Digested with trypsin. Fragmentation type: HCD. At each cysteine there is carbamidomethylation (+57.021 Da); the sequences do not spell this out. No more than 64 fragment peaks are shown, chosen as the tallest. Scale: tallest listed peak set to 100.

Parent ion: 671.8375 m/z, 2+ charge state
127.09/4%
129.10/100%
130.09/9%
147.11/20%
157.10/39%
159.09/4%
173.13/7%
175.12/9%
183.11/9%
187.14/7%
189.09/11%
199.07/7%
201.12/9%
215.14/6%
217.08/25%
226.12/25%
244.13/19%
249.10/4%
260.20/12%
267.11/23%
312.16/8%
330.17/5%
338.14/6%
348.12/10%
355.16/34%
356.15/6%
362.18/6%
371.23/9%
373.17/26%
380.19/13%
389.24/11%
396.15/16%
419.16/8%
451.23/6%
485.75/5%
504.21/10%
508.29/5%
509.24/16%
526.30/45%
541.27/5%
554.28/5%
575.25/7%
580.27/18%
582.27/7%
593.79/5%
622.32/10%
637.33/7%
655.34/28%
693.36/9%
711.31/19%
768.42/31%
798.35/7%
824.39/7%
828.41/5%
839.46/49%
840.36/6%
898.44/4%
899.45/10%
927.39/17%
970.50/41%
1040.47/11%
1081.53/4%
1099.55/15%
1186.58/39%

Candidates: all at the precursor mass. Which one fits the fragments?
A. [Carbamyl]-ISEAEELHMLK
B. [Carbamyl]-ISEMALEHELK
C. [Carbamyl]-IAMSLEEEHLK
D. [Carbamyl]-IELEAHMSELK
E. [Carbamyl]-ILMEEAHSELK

Option B.

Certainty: 99%
Assignments:
a1	129.10
y1-NH3	130.09
y1	147.11
b1	157.10
int(SE-CO)	189.09
int(SE-H2O)	199.07
int(SE)	217.08
b2-H2O	226.12
b2	244.13
int(EH-H2O)	249.10
y2	260.20
int(EH)	267.11
int(SEM)	348.12
b3-H2O	355.16
int(LEH-H2O)	362.18
y3-H2O	371.23
b3	373.17
int(LEH)	380.19
y3	389.24
int(EHE)	396.15
int(SEMA)	419.16
int(ALEH)	451.23
y8²⁺	485.75
b4	504.21
y4-H2O	508.29
int(LEHE)	509.24
y4	526.30
y9-H2O²⁺	541.27
b5	575.25
y10²⁺	593.79
y5-H2O	637.33
y5	655.34
y6	768.42
y7	839.46
y8	970.50
y9-H2O	1081.53
y9	1099.55
y10	1186.58